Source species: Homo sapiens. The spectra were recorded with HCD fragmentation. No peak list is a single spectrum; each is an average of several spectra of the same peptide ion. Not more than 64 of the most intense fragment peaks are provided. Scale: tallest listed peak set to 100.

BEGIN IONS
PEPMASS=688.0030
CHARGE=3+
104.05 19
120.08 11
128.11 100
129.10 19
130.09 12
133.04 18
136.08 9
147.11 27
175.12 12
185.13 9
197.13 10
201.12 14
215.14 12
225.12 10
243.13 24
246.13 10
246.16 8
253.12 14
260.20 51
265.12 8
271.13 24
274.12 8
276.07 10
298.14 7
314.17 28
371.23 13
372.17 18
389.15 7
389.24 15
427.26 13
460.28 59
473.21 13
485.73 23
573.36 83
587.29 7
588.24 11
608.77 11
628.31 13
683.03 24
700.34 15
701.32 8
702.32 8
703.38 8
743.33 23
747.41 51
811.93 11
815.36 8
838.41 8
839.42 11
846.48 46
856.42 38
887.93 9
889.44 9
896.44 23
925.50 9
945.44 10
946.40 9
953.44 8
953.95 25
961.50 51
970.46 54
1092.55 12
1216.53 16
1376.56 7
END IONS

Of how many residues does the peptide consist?
Residues: 17.

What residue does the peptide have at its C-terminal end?
Lysine, written K.

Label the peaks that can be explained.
[(147.11, "y1 +K"), (260.20, "y2 +I"), (389.24, "y3 +E"), (460.28, "y4 +A"), (573.36, "y5 +I"), (846.48, "y7 +C[Carbamidomethyl]I"), (961.50, "y8 +D"), (1092.55, "y9 +M"), (839.42, "y14++"), (896.44, "y15++ +N"), (953.95, "y16++ +D"), (271.13, "b2 +[Acetyl]-LD"), (628.31, "b5 +NSR"), (743.33, "b6 +D"), (372.17, "b6++"), (856.42, "b7 +L"), (970.46, "b8 +N"), (485.73, "b8++"), (1216.53, "b10 +MD"), (608.77, "b10++"), (1376.56, "b11 +C[Carbamidomethyl]"), (129.10, "y1-H2O"), (130.09, "y1-NH3"), (371.23, "y3-H2O"), (887.93, "y15-NH3++"), (945.44, "y16-NH3++"), (253.12, "b2-H2O"), (838.41, "b7-H2O"), (953.44, "b8-NH3"), (128.11, "a1"), (243.13, "a2"), (185.13, "int. IA"), (246.13, "int. C[Carbamidomethyl]I-CO"), (274.12, "int. C[Carbamidomethyl]I"), (276.07, "int. DC[Carbamidomethyl]"), (314.17, "int. IAE"), (389.15, "int. DC[Carbamidomethyl]I"), (427.26, "int. IIAE"), (473.21, "int. DNSR"), (104.05, "immonium M"), (133.04, "immonium C(cam)")]

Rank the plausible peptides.
[Acetyl]-LDNSRDLNMDC[Carbamidomethyl]IIAEIK
P(correct): 0.99

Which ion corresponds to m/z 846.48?
Ion y7 is the peak at m/z 846.48: the last 7 residues (CIIAEIK), charge 1+.

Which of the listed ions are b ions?
b2, b5, b6, b7, b8, b10 and b11.

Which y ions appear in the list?
y1, y2, y3, y4, y5, y7, y8, y9, y14, y15 and y16.